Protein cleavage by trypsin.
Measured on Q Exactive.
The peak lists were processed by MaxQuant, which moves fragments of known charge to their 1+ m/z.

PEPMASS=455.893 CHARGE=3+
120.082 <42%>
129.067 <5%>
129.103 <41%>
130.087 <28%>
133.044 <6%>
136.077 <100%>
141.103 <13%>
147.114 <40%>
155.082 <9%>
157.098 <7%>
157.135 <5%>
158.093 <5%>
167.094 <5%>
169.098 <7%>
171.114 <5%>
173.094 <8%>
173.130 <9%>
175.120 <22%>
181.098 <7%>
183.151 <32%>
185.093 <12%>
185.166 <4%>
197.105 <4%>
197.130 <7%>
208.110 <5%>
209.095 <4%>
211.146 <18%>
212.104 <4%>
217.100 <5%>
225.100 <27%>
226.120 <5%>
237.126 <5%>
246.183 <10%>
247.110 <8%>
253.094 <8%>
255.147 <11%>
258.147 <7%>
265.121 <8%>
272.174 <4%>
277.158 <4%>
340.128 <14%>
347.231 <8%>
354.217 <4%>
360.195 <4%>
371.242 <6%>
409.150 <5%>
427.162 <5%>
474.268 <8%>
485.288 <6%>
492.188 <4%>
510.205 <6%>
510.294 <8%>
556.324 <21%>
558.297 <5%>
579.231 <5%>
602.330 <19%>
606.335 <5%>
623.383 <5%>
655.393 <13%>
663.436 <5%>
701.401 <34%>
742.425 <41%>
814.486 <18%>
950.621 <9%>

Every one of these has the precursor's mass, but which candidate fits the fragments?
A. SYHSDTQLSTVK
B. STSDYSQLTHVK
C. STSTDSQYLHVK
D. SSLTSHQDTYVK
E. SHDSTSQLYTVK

Answer: E

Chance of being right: 99%
Peak assignments:
mz,ion
129.103,y1-H2O
130.087,y1-NH3
136.077,imm(Y)
147.114,y1
197.105,a2
225.100,b2
246.183,y2
340.128,b3
347.231,y3
409.150,b4-H2O
427.162,b4
510.294,y4
623.383,y5